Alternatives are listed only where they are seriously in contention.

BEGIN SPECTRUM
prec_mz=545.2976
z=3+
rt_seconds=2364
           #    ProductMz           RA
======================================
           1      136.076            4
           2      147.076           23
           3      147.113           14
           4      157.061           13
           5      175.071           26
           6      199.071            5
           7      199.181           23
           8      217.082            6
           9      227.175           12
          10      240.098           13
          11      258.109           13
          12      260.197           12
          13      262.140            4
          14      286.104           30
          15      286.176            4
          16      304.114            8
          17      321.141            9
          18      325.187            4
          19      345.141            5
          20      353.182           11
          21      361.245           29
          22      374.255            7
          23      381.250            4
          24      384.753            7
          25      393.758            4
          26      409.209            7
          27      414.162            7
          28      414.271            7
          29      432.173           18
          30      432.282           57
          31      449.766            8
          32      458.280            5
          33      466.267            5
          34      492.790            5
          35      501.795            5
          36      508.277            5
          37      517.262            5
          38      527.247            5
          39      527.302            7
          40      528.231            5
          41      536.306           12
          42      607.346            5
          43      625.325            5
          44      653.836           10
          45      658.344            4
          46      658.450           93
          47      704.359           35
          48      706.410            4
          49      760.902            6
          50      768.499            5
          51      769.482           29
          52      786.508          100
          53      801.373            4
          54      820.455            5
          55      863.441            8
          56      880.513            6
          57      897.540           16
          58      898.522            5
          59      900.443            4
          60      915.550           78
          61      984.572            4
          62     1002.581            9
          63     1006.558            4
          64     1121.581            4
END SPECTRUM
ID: ILTGGADK(+58.01)NVVVFDK
Match confidence: likely
Next best: none
Neutral mass: 1632.871 Da
Peak labels: 147.113 -> y1 | 262.140 -> y2 | 409.209 -> y3 | 508.277 -> y4 | 607.346 -> y5 | 706.410 -> y6 | 820.455 -> y7 | 1006.558 -> y8 | 1121.581 -> y9 | 625.325 -> y11 2+ | 653.836 -> y12 2+ | 704.359 -> y13 2+ | 760.902 -> y14 2+ | 227.175 -> b2 | 199.181 -> a2

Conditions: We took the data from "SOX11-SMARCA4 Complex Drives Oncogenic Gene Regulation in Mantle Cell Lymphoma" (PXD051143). The specimen is from Homo sapiens. Digestion protease: trypsin. Instrument = Orbitrap Fusion Lumos; fragmentation = HCD.